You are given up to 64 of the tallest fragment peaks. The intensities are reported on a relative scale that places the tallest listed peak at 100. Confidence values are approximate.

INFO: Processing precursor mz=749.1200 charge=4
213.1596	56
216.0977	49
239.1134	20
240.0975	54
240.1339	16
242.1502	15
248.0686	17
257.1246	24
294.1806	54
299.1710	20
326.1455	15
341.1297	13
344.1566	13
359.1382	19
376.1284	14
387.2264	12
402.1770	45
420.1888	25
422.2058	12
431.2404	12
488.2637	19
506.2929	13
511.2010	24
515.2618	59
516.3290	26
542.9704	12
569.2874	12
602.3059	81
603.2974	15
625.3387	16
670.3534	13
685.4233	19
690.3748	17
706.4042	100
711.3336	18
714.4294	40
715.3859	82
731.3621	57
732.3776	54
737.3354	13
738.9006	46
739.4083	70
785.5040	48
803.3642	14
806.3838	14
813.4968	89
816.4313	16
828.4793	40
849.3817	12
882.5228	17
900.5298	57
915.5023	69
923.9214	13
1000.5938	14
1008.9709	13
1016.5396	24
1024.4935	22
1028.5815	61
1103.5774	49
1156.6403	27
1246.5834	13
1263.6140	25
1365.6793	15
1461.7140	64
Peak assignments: 213.1596 b2; 216.0977 internal SQ; 248.0686 internal SC[Carbamidomethyl]; 257.1246 internal QQ; 294.1806 y2; 326.1455 internal SQQ-H2O; 341.1297 internal C[Carbamidomethyl]PT-H2O; 344.1566 internal SQQ; 359.1382 internal C[Carbamidomethyl]PT; 431.2404 y3; 488.2637 y4; 516.3290 b4; 602.3059 y5; 714.4294 b6; 715.3859 y6; 731.3621 y13^2+; 785.5040 a7; 813.4968 b7; 828.4793 y7; 882.5228 b8-H2O; 900.5298 b8; 915.5023 y8; 1000.5938 a9; 1016.5396 y9; 1028.5815 b9; 1103.5774 y10; 1156.6403 b10; 1246.5834 y11-NH3; 1263.6140 y11; 1461.7140 y13
Top hit: VLFRPTVSQQQ[Deamidated]SC[Carbamidomethyl]PTC[Carbamidomethyl]STSLLNGHFK
Conf.: more likely than not, 80%
Other possibilities: VLFRPTVSQQQSC[Carbamidomethyl]PTC[Carbamidomethyl]STSLLNGHFK selected as M+1 (less likely, 10%); VLFRPTVSQQ[Deamidated]QSC[Carbamidomethyl]PTC[Carbamidomethyl]STSLLNGHFK (less likely, 10%)
Source protein: Inter-alpha-trypsin inhibitor heavy chain H1 (ITIH1, P19827)
Protein positions: 232-257
Organism: Homo sapiens
Measured neutral mass: 2992.451 Da

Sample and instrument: Sample organism: Homo sapiens. Sample conditions: material: lung tissue; clinical group: lung squamous cell carcinoma tumor; method: label-free LC-MS/MS, Q Exactive, basic reversed-phase fractionation; fraction: bRPLC fraction 08. Fragmented using HCD.